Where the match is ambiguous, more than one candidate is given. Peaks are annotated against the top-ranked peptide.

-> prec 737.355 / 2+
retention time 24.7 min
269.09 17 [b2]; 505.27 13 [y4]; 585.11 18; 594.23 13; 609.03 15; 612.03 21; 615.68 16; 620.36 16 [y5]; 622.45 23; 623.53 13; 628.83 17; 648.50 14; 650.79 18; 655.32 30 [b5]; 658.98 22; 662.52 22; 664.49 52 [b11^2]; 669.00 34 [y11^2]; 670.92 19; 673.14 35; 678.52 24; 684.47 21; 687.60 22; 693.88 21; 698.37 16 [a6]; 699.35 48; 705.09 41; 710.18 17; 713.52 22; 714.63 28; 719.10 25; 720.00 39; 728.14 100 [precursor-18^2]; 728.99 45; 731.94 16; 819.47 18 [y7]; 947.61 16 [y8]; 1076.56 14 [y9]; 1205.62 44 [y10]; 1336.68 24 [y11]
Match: HMEEKAKDETQK (very strong)
PTMs: none
Molecular formula: C60H100N18O23S
Theoretical neutral mass: 1472.6929 Da
Matched intensity: 38%
Protein match: ATP synthase mitochondrial F1 complex assembly factor 1 (ATPAF1, A0A6J0UV70)
Residues: 153-164

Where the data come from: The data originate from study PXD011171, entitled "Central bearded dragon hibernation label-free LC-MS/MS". Derived from Pogona vitticeps. Protease for the digest: trypsin. Spectra were acquired on Orbitrap Fusion Lumos. Fragments were measured at unit resolution, so match them within 0.5 m/z.